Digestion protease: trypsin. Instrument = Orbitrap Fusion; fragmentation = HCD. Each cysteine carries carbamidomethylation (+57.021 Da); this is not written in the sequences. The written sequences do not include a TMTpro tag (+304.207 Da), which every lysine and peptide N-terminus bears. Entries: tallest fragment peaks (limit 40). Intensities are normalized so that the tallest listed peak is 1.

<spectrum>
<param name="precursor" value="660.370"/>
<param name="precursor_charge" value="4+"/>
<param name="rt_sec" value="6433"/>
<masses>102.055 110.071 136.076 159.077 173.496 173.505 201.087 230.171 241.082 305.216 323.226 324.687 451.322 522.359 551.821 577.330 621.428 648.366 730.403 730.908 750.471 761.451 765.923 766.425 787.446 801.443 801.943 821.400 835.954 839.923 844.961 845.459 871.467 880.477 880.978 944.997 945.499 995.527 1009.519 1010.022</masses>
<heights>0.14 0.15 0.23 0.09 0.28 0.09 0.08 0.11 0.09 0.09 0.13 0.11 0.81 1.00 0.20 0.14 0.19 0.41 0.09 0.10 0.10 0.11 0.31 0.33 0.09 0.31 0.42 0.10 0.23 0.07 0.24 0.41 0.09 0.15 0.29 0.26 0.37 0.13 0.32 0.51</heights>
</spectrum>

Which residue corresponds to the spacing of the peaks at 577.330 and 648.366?
The residue mass of alanine (A) is 71.037, which matches the gap of 71.036.

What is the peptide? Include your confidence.
SQGAIQGRPPYAASAEEVAK (0.99)

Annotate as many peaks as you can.
102.055 (Imm-E), 136.076 (Imm-Y), 159.077 (internal AS), 201.087 (internal AE), 305.216 (cleaved tag), 451.322 (y1), 522.359 (y2), 551.821 (b8 2+), 577.330 (b3), 621.428 (y3), 648.366 (b4), 730.403 (b11 2+), 730.908 (b11 2+ 13C), 750.471 (y4), 761.451 (b5), 765.923 (b12 2+), 766.425 (b12 2+ 13C), 801.443 (b13 2+), 801.943 (b13 2+ 13C), 835.954 (b14-H2O 2+), 844.961 (b14 2+), 845.459 (b14 2+ 13C), 871.467 (b15-H2O 2+), 880.477 (b15 2+), 880.978 (b15 2+ 13C), 944.997 (b16 2+), 945.499 (b16 2+ 13C), 1009.519 (b17 2+), 1010.022 (b17 2+ 13C)

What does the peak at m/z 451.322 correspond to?
Peak m/z 451.322 -> y1: the last residue (K), charge 1+.